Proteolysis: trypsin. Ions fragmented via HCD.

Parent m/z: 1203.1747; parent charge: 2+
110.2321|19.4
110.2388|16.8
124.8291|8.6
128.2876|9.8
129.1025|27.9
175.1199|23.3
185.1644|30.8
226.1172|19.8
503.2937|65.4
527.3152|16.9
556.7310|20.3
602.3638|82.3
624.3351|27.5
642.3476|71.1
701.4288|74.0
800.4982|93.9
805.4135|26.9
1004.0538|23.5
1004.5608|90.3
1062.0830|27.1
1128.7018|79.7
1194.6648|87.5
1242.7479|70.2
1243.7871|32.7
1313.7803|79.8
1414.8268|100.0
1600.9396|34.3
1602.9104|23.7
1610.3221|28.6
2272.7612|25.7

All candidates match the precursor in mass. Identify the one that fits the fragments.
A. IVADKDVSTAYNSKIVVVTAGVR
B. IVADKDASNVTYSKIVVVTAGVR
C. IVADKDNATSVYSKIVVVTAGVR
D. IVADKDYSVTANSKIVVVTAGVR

Pick D, IVADKDYSVTANSKIVVVTAGVR. Matched fragment ions of the b and y series: 10 for A, 9 for B, 9 for C and 14 for D.

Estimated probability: 0.99
Fragment assignments: 1414.8268 y14, 800.4982 y8, 1194.6648 prec-NH3++, 602.3638 y6, 1313.7803 y13, 1128.7018 y11, 701.4288 y7, 642.3476 b6, 1242.7479 y12, 503.2937 y5, 1600.9396 y16, 185.1644 a2, 624.3351 b6-H2O, 805.4135 b7, 1004.0538 y19++, 175.1199 y1, 527.3152 b5